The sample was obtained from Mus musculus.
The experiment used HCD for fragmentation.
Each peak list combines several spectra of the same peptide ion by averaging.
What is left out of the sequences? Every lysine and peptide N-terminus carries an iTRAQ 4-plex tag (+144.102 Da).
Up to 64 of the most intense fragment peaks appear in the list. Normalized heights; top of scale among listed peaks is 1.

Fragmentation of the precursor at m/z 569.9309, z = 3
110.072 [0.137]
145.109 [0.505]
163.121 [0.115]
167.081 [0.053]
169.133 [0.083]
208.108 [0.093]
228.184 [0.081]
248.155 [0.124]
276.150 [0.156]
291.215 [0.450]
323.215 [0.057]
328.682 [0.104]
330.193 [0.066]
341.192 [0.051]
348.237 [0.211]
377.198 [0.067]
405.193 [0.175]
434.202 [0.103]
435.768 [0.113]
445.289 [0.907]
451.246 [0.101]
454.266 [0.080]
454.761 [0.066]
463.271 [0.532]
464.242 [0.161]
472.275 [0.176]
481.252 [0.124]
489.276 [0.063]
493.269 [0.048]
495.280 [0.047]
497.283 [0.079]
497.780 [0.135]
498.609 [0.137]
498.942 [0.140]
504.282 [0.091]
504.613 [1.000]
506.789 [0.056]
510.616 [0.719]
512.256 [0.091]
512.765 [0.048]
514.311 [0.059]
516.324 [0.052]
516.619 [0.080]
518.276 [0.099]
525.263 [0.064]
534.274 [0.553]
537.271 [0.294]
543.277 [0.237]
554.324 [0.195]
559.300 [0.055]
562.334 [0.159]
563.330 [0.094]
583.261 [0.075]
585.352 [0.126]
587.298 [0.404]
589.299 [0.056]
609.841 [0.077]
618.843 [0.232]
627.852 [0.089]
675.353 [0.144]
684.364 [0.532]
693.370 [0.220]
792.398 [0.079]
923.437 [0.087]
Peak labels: y1 +K (291.215), y2 +G (348.237), y3 +P (445.289), y8 2+ (512.256), b1 +M (276.150), b2 +E (405.193), b3 +L (518.276), y4-H3PO4 (514.311), y5-H3PO4 (585.352), y8-H3PO4 2+ (463.271), b4-H3PO4 (587.298), b7-H3PO4 2+ (464.242), b9-H3PO4 2+ (583.261), a1 (248.155), a2 (377.198), precursor-H3PO4 3+ (537.271), internal-PSR (341.192), intact tag (145.109), y8 2+ isotope (512.765)
Suggested sequence: MELS(ph)PSRAS(ph)PGK
Reliability: near certain, 98%
Chemical formula: C60[13C]6H116N18[15N]2O26P2S | Theoretical neutral mass: 1706.7708 Da | Cleavages seen: 7 of 11 | Organism: Mus musculus